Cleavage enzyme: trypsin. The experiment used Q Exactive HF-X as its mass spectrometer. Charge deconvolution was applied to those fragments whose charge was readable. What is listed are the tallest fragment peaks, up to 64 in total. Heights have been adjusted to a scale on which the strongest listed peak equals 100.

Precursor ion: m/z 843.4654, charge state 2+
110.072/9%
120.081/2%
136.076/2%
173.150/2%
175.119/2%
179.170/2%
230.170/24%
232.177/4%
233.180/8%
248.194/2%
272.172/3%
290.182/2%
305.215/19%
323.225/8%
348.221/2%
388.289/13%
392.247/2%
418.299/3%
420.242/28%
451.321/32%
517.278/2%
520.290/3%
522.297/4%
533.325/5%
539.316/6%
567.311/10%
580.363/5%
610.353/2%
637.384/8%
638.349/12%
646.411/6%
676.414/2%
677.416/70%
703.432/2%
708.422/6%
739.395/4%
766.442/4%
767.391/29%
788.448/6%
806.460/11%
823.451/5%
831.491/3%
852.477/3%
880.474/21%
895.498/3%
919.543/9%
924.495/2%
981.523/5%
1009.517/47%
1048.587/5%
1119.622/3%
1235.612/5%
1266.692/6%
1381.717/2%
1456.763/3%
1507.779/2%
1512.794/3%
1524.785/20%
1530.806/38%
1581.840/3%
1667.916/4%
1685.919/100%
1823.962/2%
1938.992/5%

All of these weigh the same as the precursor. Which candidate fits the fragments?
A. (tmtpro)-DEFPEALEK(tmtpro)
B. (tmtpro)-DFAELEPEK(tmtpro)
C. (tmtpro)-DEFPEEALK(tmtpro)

B ((tmtpro)-DFAELEPEK(tmtpro)).

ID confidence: 99%
Labelled peaks:
mz,ion
1685.919,precursor
677.416,y3
1009.517,b6
451.321,y1
767.391,b4
420.242,b1
880.474,b5
305.215,intact tag
638.349,b3
806.460,y4
567.311,b2
919.543,y5
788.448,y4-H2O
1266.692,y8
539.316,a2
1048.587,y6
1235.612,b8
580.363,y2
981.523,a6
739.395,a4
1119.622,y7
852.477,a5
392.247,a1
610.353,a3
120.081,immonium F